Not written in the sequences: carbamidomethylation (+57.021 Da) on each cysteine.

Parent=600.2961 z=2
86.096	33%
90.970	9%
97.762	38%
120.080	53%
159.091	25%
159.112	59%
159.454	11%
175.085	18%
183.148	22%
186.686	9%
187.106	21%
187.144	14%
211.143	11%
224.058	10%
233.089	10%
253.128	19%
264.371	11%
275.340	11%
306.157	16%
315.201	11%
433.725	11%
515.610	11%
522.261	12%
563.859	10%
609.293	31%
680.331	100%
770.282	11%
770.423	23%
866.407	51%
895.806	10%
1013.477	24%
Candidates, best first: {"SVFWASSPYR": "99%"}
PTMs: none
Chemical formula: C57H78N14O15
Calculated mass: 1198.5771 Da
Matched intensity: 53%
Cleavages seen: 5 of 9
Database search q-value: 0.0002
From protein: Protein transport protein Sec16A (SEC16A, O15027)
Protein's organism: Homo sapiens
Observed mass: 1198.578 Da
Order not shown by the fragments: S1-V2, S7-R10
Peak identities: 680.331 [y6] | 159.112 [a2] | 120.080 [imm. F] | 866.407 [y7] | 609.293 [y5] | 159.091 [imm. W] | 1013.477 [y8] | 187.106 [b2] | 522.261 [y4]

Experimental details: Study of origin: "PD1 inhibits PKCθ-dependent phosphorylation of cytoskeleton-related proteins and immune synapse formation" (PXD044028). Derived from Homo sapiens. Recorded for this sample: material: primary CD4 T cells; extract: anti-PKCθ immunoprecipitation. The proteins underwent trypsin digestion.